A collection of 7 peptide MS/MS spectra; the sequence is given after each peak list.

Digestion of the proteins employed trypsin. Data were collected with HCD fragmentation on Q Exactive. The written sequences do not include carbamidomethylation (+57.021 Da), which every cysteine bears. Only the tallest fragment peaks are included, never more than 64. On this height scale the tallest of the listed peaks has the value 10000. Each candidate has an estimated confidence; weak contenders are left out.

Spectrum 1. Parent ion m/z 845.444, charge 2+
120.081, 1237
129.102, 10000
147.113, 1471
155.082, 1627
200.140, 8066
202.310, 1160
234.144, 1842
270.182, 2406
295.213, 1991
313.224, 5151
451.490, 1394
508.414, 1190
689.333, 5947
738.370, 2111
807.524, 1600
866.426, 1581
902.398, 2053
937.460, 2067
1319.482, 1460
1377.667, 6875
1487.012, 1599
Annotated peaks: 147.11: y1 +K, 234.14: y2 +S, 738.37: y6, 866.43: y7 +Q, 937.46: y8 +A, 1377.67: y13, 689.33: y13++, 200.14: b2 +AK, 313.22: b3 +I, 129.10: y1-H2O, 295.21: b3-H2O, 155.08: PG internal, 120.08: immonium F
Best match: AKIPGASQAQFDELSK
Est. probability: 90%
Next best: none

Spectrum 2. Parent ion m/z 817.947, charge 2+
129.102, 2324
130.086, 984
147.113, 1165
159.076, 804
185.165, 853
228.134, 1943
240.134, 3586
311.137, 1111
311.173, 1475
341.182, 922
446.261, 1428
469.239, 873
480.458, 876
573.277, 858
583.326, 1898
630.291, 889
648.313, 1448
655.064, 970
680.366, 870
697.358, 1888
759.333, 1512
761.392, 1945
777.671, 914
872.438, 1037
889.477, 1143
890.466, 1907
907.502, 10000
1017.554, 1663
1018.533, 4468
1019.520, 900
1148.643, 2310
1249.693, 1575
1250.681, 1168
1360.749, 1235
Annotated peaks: 147.11: y1 +K, 446.26: y4 +GEL, 583.33: y5 +H, 697.36: y6 +N, 907.50: y8 +PL, 1148.64: y10 +IQ, 1249.69: y11 +T, 159.08: b2 +GT, 129.10: y1-H2O, 130.09: y1-NH3, 890.47: y8-NH3, 1017.55: y9-H2O, 1018.53: y9-NH3, 680.37: y12-H2O++, 240.13: b3-H2O, 469.24: b5-H2O, 228.13: VQ internal, 648.31: PLNHGE internal
Best match: GTVQTIQPLNHGELK
Est. probability: 99%
Next best: none

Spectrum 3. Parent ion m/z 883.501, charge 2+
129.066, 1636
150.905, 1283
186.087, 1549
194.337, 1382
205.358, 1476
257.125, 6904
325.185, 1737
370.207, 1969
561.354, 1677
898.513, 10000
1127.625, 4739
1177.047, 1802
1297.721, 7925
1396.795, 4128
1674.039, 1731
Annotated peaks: 898.51: y9, 1127.63: y11 +TQ, 1297.72: y13 +GI, 1396.80: y14 +V, 129.07: b2 +AG, 257.13: b3 +Q, 370.21: b4 +I, 186.09: GQ internal
Best match: AGQIVGITQPAVSNALAR
Est. probability: 90%
Next best: none

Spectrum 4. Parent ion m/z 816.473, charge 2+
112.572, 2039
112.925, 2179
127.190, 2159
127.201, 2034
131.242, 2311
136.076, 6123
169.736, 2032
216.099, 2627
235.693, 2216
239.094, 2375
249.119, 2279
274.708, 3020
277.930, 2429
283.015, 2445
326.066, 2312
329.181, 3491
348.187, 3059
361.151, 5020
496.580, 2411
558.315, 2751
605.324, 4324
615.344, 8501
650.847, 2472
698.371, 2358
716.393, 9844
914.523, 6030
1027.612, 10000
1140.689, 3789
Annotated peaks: 348.19: y4, 558.32: y6 +PL, 615.34: y7 +G, 716.39: y8 +T, 914.52: y10 +VV, 1027.61: y11 +L, 1140.69: y12 +L, 605.32: b5, 698.37: y8-H2O, 361.15: b3-H2O, 329.18: SQL internal, 136.08: immonium Y
Best match: YSQLLLVVTGPLGSGK
Est. probability: 90%
Next best: none

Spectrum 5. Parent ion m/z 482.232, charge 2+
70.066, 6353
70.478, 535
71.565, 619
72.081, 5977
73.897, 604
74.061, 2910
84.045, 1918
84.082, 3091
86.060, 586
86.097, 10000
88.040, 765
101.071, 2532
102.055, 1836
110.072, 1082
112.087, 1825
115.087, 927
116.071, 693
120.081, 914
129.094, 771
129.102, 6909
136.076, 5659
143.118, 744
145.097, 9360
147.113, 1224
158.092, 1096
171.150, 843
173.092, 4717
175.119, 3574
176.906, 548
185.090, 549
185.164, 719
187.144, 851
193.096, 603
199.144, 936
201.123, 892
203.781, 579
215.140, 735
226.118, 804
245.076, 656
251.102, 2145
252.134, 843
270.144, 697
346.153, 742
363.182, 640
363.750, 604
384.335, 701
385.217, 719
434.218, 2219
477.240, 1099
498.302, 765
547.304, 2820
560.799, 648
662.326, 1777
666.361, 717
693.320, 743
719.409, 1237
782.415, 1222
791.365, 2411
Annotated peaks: 175.12: y1 +R, 363.18: y3 +GM, 434.22: y4 +A, 547.30: y5 +I, 662.33: y6 +D, 791.37: y7 +E, 173.09: b2 +TA, 158.09: y1-NH3, 346.15: y3-NH3, 74.06: a1, 145.10: a2, 84.05: immonium E-H2O, 86.10: immonium L/I, 88.04: immonium D, 102.06: immonium E, 112.09: immonium R-NH3
Best match: TAEDIAGMR
Est. probability: 99%
Next best: none

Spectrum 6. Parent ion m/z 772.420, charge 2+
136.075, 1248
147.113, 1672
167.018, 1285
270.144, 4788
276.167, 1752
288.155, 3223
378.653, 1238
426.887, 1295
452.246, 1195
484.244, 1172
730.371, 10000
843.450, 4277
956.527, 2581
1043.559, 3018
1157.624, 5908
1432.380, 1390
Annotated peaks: 276.17: y2 +TR, 730.37: y6, 843.45: y7 +L, 956.53: y8 +L, 1043.56: y9 +S, 1157.62: y10 +N, 288.16: b3 +SSL, 270.14: b3-H2O, 484.24: b5-NH3
Best match: SSLVNSLLPEVETR
Est. probability: 99%
Next best: none

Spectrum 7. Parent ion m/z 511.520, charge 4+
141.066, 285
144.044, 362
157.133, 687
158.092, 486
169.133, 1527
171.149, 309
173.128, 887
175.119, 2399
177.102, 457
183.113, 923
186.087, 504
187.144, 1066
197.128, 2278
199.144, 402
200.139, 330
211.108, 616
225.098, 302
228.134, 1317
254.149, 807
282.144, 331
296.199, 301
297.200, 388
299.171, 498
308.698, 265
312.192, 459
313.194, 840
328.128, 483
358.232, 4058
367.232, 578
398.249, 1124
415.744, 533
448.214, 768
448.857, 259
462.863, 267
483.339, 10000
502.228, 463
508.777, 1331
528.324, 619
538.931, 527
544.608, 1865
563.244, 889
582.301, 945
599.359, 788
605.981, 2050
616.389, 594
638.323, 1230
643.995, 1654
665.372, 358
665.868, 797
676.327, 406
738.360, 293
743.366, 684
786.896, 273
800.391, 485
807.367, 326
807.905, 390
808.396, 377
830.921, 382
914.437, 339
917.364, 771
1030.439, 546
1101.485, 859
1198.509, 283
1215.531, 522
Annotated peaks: 175.12: y1 +R, 616.39: y5, 308.70: y5++, 358.23: y6++ +V, 415.74: y7++ +D, 508.78: y9++ +GE, 544.61: y14+++, 582.30: y15+++ +L, 605.98: y16+++ +A, 644.00: y17+++ +N, 228.13: b2 +LN, 299.17: b3 +A, 800.39: b15++, 158.09: y1-NH3, 528.32: y4-NH3, 599.36: y5-NH3, 211.11: b2-NH3, 282.14: b3-NH3, 200.14: a2, 502.23: ERTD internal
Best match: LNALNERTDGEDVATLRR
Est. probability: 99%
Next best: none